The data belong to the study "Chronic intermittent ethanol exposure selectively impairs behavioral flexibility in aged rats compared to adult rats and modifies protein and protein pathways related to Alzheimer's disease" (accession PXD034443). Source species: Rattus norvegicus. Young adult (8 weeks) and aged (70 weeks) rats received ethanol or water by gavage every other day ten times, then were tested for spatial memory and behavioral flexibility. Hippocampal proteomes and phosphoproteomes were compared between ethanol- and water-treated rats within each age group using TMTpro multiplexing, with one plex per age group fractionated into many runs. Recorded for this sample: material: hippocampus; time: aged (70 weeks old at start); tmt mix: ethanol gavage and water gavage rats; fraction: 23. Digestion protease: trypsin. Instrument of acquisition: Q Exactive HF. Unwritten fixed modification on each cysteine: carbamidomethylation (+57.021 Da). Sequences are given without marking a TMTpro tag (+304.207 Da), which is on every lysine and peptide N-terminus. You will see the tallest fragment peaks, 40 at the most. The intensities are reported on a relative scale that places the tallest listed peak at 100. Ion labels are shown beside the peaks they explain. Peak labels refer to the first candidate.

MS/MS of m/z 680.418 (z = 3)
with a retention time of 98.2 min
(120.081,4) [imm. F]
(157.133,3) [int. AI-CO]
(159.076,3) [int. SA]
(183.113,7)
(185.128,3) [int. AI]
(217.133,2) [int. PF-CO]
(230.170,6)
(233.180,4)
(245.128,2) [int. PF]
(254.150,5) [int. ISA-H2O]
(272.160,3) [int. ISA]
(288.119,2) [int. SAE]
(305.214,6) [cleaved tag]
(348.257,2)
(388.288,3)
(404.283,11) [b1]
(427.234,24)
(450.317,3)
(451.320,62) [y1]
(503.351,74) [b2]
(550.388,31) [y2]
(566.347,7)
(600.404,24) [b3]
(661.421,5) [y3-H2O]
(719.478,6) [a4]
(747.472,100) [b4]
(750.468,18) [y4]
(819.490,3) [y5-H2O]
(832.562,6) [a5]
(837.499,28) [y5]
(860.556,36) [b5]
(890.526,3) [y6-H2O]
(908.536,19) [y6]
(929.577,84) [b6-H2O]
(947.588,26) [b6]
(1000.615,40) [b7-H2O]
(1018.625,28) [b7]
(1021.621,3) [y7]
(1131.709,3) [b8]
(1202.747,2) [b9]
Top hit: VVPFISAIASAEVK, 99%
PTMs: only the fixed ones | Calculated mass: 2038.2324 Da | Matched intensity: 92% | Bond coverage: 12 of 13 | Species: Rattus norvegicus | Precursor neutral mass: 2038.232 Da | Residues the ladder does not order: A11-E12